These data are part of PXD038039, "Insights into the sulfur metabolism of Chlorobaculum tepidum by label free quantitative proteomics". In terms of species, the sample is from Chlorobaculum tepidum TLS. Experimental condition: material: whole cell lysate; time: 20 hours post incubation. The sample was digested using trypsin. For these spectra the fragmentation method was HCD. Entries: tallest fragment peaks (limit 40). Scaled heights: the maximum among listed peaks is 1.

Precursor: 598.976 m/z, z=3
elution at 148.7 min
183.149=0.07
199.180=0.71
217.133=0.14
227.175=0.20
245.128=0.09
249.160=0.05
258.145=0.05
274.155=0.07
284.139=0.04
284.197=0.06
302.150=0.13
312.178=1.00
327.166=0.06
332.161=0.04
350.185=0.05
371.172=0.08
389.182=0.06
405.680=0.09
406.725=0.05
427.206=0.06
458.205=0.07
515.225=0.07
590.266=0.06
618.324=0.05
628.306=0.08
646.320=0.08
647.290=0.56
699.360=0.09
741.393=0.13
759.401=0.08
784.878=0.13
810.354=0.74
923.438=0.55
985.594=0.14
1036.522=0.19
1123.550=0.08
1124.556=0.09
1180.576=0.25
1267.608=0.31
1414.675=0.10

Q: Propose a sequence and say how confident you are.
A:
1) ILGPFSGSILYGYDHR (99%)

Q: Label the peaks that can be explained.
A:
312.18 → y2
810.35 → y6
199.18 → a2
647.29 → y5
923.44 → y7
1267.61 → y11
1180.58 → y10
227.18 → b2
1036.52 → y8
217.13 → PF-CO internal
784.88 → y14++
741.39 → b8-H2O
302.15 → GPF internal
1414.68 → y12
1124.56 → y9 M+1
245.13 → PF internal
405.68 → y6++
759.40 → b8
1123.55 → y9
284.20 → b3
590.27 → y4
427.21 → y3
389.18 → GPFS internal
258.15 → GSI internal
332.16 → PFS internal

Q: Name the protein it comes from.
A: Drug resistance protein, putative (CT0992, Q8KDQ3), residues 371 to 386.

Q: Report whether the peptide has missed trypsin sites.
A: Missed cleavages: none.

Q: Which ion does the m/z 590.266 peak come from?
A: Ion: y4. m/z: 590.266. Corresponds to the last 4 residues (YDHR), charge 1+.